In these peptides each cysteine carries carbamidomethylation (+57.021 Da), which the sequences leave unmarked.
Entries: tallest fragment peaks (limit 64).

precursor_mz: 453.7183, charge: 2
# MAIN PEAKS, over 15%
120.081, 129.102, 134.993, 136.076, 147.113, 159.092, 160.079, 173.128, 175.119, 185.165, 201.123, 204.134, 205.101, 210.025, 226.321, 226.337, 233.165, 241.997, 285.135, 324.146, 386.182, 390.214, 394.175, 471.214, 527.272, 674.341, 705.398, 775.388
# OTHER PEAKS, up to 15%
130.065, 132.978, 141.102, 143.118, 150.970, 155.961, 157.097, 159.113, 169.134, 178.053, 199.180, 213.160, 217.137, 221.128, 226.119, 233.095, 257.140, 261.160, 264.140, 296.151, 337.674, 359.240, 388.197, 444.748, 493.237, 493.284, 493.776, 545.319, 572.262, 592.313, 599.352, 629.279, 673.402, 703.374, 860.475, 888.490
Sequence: MTFHWGK, probability 0.99
Modifications: none | Chemical formula: C43H59N11O9S | Theoretical neutral mass: 905.4218 Da | Precursor error: +0.3 ppm | Matched intensity: 41% | Cleavages seen: 6 of 6 | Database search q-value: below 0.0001 | Order not shown by the fragments: none
Marked peaks: {"120.081": "F immonium", "129.102": "y1-H2O", "147.113": "y1", "159.092": "W immonium", "204.134": "y2", "205.101": "a2", "233.095": "b2", "264.140": "y4++", "337.674": "y5++", "386.182": "internal TFH", "388.197": "y6++", "390.214": "y3", "471.214": "internal FHW", "527.272": "y4", "572.262": "internal TFHW", "674.341": "y5", "775.388": "y6"}

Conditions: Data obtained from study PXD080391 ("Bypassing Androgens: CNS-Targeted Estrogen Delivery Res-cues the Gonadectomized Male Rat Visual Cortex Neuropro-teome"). The sample was sourced from Rattus norvegicus. Recorded for this sample: strain: Brown Norway; material: visual cortex; treatment: orchiectomy. Peptides were produced with trypsin as the protease. Mass spectrometer used: Orbitrap Exploris 480.